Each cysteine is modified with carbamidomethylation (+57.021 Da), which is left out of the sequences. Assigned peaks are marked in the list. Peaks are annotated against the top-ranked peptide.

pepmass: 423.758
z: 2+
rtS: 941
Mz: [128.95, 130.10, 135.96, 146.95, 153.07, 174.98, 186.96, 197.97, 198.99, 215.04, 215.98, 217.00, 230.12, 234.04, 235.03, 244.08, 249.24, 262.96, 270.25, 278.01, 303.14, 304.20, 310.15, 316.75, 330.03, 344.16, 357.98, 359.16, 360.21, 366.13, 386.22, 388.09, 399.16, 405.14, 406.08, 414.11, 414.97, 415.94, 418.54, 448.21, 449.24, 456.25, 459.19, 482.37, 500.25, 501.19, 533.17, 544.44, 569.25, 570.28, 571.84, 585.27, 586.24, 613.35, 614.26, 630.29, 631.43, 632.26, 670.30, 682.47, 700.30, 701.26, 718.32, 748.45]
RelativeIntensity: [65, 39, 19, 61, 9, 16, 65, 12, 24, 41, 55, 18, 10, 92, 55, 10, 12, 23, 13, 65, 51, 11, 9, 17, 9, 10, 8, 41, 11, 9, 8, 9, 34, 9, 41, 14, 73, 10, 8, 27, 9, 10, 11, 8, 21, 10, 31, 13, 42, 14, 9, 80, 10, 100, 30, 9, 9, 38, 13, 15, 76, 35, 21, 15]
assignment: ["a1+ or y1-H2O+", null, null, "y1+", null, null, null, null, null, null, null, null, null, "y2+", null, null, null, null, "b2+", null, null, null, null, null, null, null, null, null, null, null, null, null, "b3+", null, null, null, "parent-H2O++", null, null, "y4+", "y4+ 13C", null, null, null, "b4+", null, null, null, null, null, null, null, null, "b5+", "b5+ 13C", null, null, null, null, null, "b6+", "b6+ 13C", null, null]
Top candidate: RLETLSK
Certainty: 98%
Cleavages seen: 5 of 6; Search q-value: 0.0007; Species: Escherichia coli; Precursor neutral mass: 845.501 Da

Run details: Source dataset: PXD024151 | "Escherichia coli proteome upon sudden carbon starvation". organism=Escherichia coli. Experimental condition: material: cells. Protease: trypsin. Spectra from LTQ Orbitrap Elite, fragmentation method CID. Fragment masses are of low resolution, good to about 0.5 m/z.